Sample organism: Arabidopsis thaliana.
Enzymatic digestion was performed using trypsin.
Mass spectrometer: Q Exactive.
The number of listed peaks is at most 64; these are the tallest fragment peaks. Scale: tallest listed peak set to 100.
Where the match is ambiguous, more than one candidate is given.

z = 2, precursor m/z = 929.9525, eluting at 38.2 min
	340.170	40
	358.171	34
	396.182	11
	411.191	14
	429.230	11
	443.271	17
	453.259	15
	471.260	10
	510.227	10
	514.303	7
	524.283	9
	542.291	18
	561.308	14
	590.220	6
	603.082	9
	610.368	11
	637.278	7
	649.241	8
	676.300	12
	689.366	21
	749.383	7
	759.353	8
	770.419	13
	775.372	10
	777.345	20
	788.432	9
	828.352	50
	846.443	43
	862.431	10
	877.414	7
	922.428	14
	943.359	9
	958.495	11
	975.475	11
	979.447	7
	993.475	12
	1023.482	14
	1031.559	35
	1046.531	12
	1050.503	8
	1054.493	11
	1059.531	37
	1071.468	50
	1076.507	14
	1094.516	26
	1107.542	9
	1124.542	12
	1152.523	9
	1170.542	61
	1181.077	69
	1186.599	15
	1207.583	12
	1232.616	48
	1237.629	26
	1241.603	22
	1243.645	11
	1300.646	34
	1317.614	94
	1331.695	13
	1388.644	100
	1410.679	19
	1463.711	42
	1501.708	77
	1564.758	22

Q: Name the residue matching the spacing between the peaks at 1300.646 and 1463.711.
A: Peak-to-peak difference 163.065; matches tyrosine (Y), residue mass 163.063.

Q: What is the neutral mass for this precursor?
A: Neutral mass = 2 × (m/z − 1.00728) = 1857.890 Da.

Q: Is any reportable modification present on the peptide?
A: No, none to report.

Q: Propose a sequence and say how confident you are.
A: GGGSVIAFVKDPDGYTFE, high

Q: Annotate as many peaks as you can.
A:
* 396.182 = y3
* 828.352 = y7
* 943.359 = y8
* 1071.468 = y9
* 1170.542 = y10
* 1317.614 = y11
* 1388.644 = y12
* 1501.708 = y13
* 358.171 = b5
* 471.260 = b6
* 542.291 = b7
* 689.366 = b8
* 788.432 = b9
* 1031.559 = b11
* 1243.645 = b13
* 1300.646 = b14
* 1463.711 = b15
* 1564.758 = b16
* 1152.523 = y10-H2O
* 524.283 = b7-H2O
* 770.419 = b9-H2O
* 514.303 = a7

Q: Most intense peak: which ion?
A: Identity of m/z 1388.644: y12 - the last 12 residues (AFVKDPDGYTFE), charge 1+.